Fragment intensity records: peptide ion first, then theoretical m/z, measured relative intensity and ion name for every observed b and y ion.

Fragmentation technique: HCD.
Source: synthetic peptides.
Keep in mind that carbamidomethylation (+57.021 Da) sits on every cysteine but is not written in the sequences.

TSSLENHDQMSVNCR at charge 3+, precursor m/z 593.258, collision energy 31
175.119:1.000 = y1
189.087:0.438 = b2
335.150:0.055 = y2
449.193:0.366 = y3
506.720:0.118 = b9^2
548.261:0.221 = y4
573.743:0.115 = y9^2
630.764:0.199 = y10^2
635.293:0.304 = y5
665.291:0.034 = b12^2
695.285:0.204 = y11^2
766.333:0.129 = y6
769.348:0.031 = b7
795.343:0.422 = y13^2
838.859:0.260 = y14^2
894.392:0.242 = y7
1009.419:0.131 = y8
1146.478:0.064 = y9

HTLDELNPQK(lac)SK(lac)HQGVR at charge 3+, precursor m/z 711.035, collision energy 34
175.119:0.310 = y1
239.114:0.550 = b2
274.187:0.063 = y2
298.667:0.146 = y5^2
331.209:0.235 = y3
442.241:0.145 = y7^2
459.267:0.408 = y4
467.225:0.111 = b4
542.299:0.084 = y8^2
596.267:0.302 = b5
596.326:0.495 = y5
654.855:0.986 = y10^2
709.352:0.298 = b6
711.876:0.162 = y11^2
768.418:0.081 = y12^2
796.442:0.287 = y6
823.394:0.461 = b7
883.474:1.000 = y7
997.519:0.067 = y16^2
1048.506:0.093 = b9
1083.591:0.857 = y8
1211.649:0.149 = y9
1308.702:0.844 = y10
1422.745:0.131 = y11

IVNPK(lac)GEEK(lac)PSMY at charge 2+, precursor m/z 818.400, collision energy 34
182.081:0.269 = y1
213.160:0.362 = b2
313.122:0.578 = y2
327.203:0.361 = b3
400.154:0.108 = y3
497.206:1.000 = y4
624.372:0.244 = b5
681.393:0.092 = b6
697.323:0.087 = y5
810.436:0.179 = b7
939.478:0.332 = b8
1139.594:0.387 = b9
1423.641:0.100 = y11

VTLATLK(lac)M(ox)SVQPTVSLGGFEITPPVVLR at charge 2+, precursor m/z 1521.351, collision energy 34
175.119:0.071 = y1
288.203:0.103 = y2
486.292:0.081 = b5
680.445:1.000 = y6
781.493:0.299 = y7
894.577:0.076 = y8
1023.620:0.085 = y9
1284.731:0.216 = y12
1397.815:0.082 = y13
1484.847:0.265 = y14
1782.016:0.472 = y17
1910.075:0.112 = y18

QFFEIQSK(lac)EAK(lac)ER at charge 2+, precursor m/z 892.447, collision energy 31
175.119:0.960 = y1
276.134:0.274 = b2
304.162:0.158 = y2
423.203:0.362 = b3
504.278:0.349 = y3
552.245:0.399 = b4
575.315:0.229 = y4
665.329:0.281 = b5
704.357:0.330 = y5
754.883:0.039 = y11^2
793.388:0.118 = b6
805.391:0.014 = b12^2
904.473:0.106 = y6
991.505:0.451 = y7
1119.564:1.000 = y8
1209.579:0.014 = b9
1232.648:0.519 = y9
1280.616:0.020 = b10
1361.691:0.282 = y10
1508.759:0.223 = y11
1655.828:0.021 = y12

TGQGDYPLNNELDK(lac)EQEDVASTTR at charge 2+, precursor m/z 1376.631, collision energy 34
175.119:0.779 = y1
276.167:0.237 = y2
287.135:0.155 = b3
459.183:0.160 = b5
464.246:0.480 = y4
535.283:0.569 = y5
634.352:1.000 = y6
749.379:0.341 = y7
878.421:0.155 = y8
1006.480:0.323 = y9
1135.523:0.397 = y10
1335.639:0.773 = y11
1450.666:0.292 = y12
1563.750:0.182 = y13

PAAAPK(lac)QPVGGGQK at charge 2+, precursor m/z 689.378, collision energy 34
147.113:0.030 = y1
169.097:0.350 = b2
240.134:0.795 = b3
275.171:0.010 = y2
311.171:0.317 = b4
332.193:0.022 = y3
389.214:0.034 = y4
408.224:0.022 = b5
446.236:0.170 = y5
485.769:0.009 = y9^2
534.296:0.343 = y10^2
545.304:0.020 = y6
569.814:0.057 = y11^2
605.333:0.006 = y12^2
608.340:0.027 = b6
616.325:0.002 = b13^2
642.357:0.642 = y7
736.399:0.056 = b7
770.416:0.091 = y8
833.452:0.003 = b8
970.532:0.089 = y9
1067.584:1.000 = y10
1103.584:0.003 = b12
1138.621:0.188 = y11
1209.659:0.123 = y12
1231.643:0.006 = b13
1280.696:0.058 = y13